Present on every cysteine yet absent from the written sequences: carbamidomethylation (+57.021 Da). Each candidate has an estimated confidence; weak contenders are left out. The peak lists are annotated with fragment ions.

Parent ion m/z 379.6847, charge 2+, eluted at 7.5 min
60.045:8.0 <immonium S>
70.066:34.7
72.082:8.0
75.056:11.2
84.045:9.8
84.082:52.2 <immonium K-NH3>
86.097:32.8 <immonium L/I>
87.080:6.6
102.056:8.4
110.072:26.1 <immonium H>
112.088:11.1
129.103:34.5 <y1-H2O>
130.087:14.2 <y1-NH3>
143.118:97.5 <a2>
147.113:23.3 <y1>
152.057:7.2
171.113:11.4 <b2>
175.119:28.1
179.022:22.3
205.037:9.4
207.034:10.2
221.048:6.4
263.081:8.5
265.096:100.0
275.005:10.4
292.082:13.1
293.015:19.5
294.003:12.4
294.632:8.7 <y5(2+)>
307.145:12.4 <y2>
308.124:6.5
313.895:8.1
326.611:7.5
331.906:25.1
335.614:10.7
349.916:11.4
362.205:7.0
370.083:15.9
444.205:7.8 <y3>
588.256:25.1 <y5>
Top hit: GIGSHCK [fairly high, 95%]
Formula: C30H51N11O10S; Precursor mass error: +1.0 ppm; Cleavages seen: 4 of 6; Protein's organism: Homo sapiens; Measured neutral mass: 757.355 Da; Order not fixed by the main ion series: G1-I2, G3-S4

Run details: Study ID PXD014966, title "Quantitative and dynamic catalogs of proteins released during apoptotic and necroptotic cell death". The specimen is from Homo sapiens. Recorded for this sample: time: 3 h; method: label-free. The protein sample was treated with trypsin for digestion. How were the ions fragmented? By HCD.